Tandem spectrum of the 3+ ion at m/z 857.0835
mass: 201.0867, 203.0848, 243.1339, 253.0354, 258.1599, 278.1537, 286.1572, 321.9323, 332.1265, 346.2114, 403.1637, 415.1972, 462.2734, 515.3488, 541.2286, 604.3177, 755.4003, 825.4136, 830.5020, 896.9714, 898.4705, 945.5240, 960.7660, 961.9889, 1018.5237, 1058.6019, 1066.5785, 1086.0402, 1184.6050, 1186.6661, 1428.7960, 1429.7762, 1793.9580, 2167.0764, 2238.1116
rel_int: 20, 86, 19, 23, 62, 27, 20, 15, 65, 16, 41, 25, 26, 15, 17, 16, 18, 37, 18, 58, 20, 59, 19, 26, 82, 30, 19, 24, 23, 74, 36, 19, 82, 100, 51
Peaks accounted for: 278.1537 y2 +MK | 462.2734 y4 +AI | 825.4136 y7 +FTD | 896.9714 y16^2 | 1018.5237 y18^2 +NE | 2167.0764 y19 +M | 2238.1116 y20 +A | 203.0848 b2 +AM | 332.1265 b3 +E | 403.1637 b4 +A | 201.0867 internal-EA | 243.1339 internal-LE
Top hit: AMEAMNEGNLEEAIKLFTDAIMK (0.90)
Elemental formula: C110H181N27O37S3; Monoisotopic mass: 2568.2274 Da; Explained intensity: 48%; Backbone bonds with an ion: 8 of 22; Protein's organism: Nematostella vectensis; Measured neutral mass: 2568.229 Da

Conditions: The sample analysed here came from Nematostella vectensis. enzyme=trypsin. The data come from Q Exactive. Charge deconvolution was applied to those fragments whose charge was readable.